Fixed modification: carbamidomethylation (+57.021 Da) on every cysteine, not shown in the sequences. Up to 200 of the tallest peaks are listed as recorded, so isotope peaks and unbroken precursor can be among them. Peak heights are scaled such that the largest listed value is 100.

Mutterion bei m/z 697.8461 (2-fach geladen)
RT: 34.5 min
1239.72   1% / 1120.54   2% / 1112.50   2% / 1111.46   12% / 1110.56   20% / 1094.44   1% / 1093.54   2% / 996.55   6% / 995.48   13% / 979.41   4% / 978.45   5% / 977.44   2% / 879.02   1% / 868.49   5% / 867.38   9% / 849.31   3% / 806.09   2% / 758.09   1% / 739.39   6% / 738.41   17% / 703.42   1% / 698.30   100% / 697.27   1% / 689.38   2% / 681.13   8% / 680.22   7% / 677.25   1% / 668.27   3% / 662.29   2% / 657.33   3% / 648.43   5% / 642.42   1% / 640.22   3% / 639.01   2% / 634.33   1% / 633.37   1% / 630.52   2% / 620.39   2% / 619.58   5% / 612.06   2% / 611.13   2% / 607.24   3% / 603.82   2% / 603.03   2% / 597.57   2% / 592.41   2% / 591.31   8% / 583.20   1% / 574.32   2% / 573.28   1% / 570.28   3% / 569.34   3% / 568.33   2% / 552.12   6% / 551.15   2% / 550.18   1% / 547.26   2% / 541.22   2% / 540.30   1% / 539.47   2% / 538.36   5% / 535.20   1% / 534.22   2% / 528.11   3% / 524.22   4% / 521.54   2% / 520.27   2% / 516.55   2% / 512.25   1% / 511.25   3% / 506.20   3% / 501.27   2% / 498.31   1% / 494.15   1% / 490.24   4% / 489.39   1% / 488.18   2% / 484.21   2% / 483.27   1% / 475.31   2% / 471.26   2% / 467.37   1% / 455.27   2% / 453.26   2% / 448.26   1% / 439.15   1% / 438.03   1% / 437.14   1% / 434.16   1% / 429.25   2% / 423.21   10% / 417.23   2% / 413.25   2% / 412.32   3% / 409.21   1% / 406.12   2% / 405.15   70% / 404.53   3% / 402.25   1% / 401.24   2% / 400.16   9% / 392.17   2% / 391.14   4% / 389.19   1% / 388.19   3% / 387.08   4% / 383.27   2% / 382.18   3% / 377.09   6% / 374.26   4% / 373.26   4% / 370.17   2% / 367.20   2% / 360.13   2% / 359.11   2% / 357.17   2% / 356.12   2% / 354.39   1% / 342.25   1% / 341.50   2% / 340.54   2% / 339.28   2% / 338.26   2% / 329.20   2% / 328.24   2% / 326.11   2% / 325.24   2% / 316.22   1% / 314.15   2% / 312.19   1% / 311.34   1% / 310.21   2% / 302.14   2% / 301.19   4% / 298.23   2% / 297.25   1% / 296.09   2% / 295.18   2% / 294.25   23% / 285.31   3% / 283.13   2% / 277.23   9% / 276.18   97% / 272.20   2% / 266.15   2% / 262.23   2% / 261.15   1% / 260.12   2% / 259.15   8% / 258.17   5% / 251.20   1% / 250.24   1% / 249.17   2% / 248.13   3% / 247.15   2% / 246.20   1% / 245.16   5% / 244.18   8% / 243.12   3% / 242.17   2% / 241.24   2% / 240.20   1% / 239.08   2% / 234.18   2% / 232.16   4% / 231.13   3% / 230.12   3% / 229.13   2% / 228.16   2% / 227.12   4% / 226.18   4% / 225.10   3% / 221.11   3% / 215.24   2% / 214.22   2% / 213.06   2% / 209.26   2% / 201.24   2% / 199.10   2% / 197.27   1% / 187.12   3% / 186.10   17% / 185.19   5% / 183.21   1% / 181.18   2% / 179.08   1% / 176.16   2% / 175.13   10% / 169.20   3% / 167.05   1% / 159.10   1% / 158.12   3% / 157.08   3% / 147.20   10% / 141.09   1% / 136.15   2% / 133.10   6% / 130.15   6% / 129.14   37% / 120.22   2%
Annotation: y1 +R = 175.13, y2 +T = 276.18, y3 +D = 391.14, y4 +V = 490.24, y5 +T = 591.31, y6 +F = 738.41, y7 +E = 867.38, y8 +Q = 995.48, y9 +D = 1110.56, b3 +VGK = 285.31, b4 +D = 400.16, b6 +QE = 657.33, y1-NH3 = 158.12, y2-H2O = 258.17, y2-NH3 = 259.15, y8-NH3 = 978.45, b4-H2O = 382.18, b5-NH3 = 511.25, a2 = 129.14, b4 13C = 401.24, y5 13C = 592.41, y6 13C = 739.39, y7 13C = 868.49, y8-NH3 13C = 979.41, y8 13C = 996.55, y9 13C = 1111.46
Sequence: VGKDQEFTVDTR
Conf.: near certain
Formula: C59H95N17O22; Precursor mass error: -4.4 ppm; Explained intensity: 33%; Backbone bonds with an ion: 9 of 11; From protein: Filamin-B (FLNB, O75369); Residues: 958-969; Taxon: Homo sapiens; Measured neutral mass: 1393.678 Da; Cleavage: one end was not made by the enzyme; Residues whose order the peaks leave open: V1-K3

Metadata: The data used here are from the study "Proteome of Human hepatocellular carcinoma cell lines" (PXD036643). Material from Homo sapiens was analysed. Sample details: run type: fraction series; strain: HCCLM3; material: cultured cells; health: hepatocellular carcinoma; medium: DMEM with 10% fetal bovine serum; extract: whole-cell lysate tryptic peptides, high-pH reversed-phase fractionated; fraction: 1. Proteins were subjected to digestion with trypsin. MS2 spectra: HCD, acquired on Q Exactive HF. Fragments were measured at unit resolution, so match them within 0.5 m/z.